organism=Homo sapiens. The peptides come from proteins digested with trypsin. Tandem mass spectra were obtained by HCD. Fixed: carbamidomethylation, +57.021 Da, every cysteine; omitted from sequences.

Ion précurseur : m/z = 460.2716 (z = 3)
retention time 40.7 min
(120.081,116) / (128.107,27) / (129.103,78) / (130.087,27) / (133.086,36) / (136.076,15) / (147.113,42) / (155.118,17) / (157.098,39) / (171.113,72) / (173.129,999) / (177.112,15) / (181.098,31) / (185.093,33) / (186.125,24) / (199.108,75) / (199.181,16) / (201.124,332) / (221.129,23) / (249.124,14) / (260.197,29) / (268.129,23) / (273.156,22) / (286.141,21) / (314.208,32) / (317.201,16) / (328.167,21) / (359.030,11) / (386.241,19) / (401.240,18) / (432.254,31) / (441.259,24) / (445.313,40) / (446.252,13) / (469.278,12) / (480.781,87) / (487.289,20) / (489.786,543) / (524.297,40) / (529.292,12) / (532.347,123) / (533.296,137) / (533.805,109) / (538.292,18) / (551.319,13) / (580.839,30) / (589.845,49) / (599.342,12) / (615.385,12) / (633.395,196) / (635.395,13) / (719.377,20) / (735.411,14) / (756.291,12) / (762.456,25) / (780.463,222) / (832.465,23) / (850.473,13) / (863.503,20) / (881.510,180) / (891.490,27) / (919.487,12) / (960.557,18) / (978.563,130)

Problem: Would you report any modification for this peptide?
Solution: The answer is no.

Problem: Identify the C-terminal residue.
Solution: K = lysine.

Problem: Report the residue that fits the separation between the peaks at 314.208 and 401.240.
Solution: The gap comes to 87.032. The residue that fits is serine (S), residue mass 87.032.

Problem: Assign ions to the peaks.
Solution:
147.113 → y1
260.197 → y2
445.313 → y4
532.347 → y5
633.395 → y6
317.201 → y6^2
780.463 → y7
881.510 → y8
441.259 → y8^2
978.563 → y9
489.786 → y9^2
589.845 → y11^2
201.124 → b2
314.208 → b3
401.240 → b4
599.342 → b6
129.103 → y1-H2O
130.087 → y1-NH3
615.385 → y6-H2O
762.456 → y7-H2O
863.503 → y8-H2O
432.254 → y8-H2O^2
960.557 → y9-H2O
480.781 → y9-H2O^2
524.297 → y10-H2O^2
580.839 → y11-H2O^2
173.129 → a2
157.098 → SP-CO internal
171.113 → PT-CO internal
181.098 → PT-H2O internal
185.093 → SP internal
186.125 → GK internal
199.108 → PT internal
221.129 → TF-CO internal
249.124 → TF internal
268.129 → SPT-H2O internal
273.156 → SGK internal
286.141 → SPT internal
386.241 → SGKL internal
120.081 → imm(F)

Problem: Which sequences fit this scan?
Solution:
1) SLLSPTFTSGKLK, near certain

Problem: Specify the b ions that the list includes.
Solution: b2, b3, b4 and b6.

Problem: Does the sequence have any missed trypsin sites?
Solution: Missed cleavages: 1; C-terminal to K11.